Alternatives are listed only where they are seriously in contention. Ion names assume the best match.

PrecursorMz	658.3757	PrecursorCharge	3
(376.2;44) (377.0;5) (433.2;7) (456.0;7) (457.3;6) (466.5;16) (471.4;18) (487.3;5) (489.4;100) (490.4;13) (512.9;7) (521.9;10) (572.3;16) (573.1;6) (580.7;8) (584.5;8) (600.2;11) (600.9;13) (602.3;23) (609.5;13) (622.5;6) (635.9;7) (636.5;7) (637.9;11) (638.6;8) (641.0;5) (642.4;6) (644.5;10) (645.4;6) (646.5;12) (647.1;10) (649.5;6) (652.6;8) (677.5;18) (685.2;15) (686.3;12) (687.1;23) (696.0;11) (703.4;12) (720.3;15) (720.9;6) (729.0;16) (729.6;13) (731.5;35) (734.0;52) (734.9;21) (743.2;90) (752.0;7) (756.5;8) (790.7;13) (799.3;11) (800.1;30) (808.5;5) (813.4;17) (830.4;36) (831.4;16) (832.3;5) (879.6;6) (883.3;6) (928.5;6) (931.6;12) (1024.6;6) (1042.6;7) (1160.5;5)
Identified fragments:
y1	376.2
y1 13C	377.0
b7++	466.5
b3	487.3
y2	489.4
y2 13C	490.4
y8++	521.9
b9++	580.7
y3-H2O	584.5
b4	600.2
y3	602.3
b10++	609.5
b11-H2O++	635.9
b12-H2O++	677.5
y4	685.2
a5	703.4
b5	731.5
b13-H2O++	734.0
b13++	743.2
y5	756.5
b14++	799.3
y6	813.4
b6	830.4
b6 13C	831.4
y7	928.5
b7	931.6
y8-H2O	1024.6
y8	1042.6
b9	1160.5
Candidates:
  (tmt)-DAALMVTNDGAT(-h2o)ILK(tmt) (fairly high)
PTMs: a TMT 6/10/11-plex tag on the N-terminus, dehydration on T12 and a TMT 6/10/11-plex tag on K15 | Error: -0.8 ppm | Intensity explained: 63% | Cleavages seen: 12 of 14 | Organism: Mus musculus | Precursor neutral mass: 1972.105 Da | Order taken from the database: D1-A3

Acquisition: Organisms in this study: Homo sapiens and Mus musculus. Recorded for this sample: material: sorted blood reticulocytes; method: TMT multiplexed, SPS-MS3 with FAIMS; fraction: BPRP fraction 06. The digest was prepared with trypsin. Method used for fragmentation: CID. Fragment tolerance: 0.5 m/z.